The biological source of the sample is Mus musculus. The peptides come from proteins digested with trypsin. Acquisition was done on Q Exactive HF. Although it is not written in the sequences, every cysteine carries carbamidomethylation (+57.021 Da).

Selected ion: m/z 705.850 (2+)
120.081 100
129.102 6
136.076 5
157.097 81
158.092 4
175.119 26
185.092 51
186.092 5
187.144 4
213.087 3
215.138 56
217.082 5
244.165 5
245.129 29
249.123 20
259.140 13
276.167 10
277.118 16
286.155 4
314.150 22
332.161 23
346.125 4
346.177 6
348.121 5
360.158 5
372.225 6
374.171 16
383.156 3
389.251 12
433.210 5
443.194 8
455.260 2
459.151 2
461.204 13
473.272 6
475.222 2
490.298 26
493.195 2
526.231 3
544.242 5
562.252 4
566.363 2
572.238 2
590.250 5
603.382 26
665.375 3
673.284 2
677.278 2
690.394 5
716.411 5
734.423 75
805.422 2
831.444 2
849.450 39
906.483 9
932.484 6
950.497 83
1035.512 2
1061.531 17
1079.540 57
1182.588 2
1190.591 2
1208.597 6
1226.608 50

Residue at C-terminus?
The residue is arginine (R).

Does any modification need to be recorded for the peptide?
None to report.

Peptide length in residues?
Number of residues: 12.

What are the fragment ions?
- y1, 175.119
- y2, 276.167
- y3, 389.251
- y4, 490.298
- y5, 603.382
- y6, 734.423
- y7, 849.450
- y8, 950.497
- y9, 1079.540
- y10, 1226.608
- b2, 185.092
- b3, 332.161
- b4, 461.204
- b5, 562.252
- b6, 677.278
- y1-NH3, 158.092
- y2-NH3, 259.140
- y3-NH3, 372.225
- y4-NH3, 473.272
- y6-H2O, 716.411
- y7-H2O, 831.444
- y8-H2O, 932.484
- y9-H2O, 1061.531
- y10-H2O, 1208.597
- b3-H2O, 314.150
- b4-H2O, 443.194
- b5-H2O, 544.242
- a2, 157.097
- a4, 433.210
- LT-CO internal, 187.144
- LT internal, 215.138
- TD internal, 217.082
- PF internal, 245.129
- FE-CO internal, 249.123
- FE internal, 277.118
- ETD internal, 346.125
- MLT internal, 346.177
- TDM internal, 348.121
- DML internal, 360.158
- PFE internal, 374.171
- PFET internal, 475.222
- FETD internal, 493.195
- PFETD internal, 590.250
- F immonium, 120.081

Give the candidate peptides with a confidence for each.
SPFETDMLTLTR, very high, 99%

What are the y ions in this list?
y1, y2, y3, y4, y5, y6, y7, y8, y9 and y10.

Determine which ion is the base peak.
The peak at m/z 120.081 is assigned to F immonium, which represents the immonium ion of phenylalanine.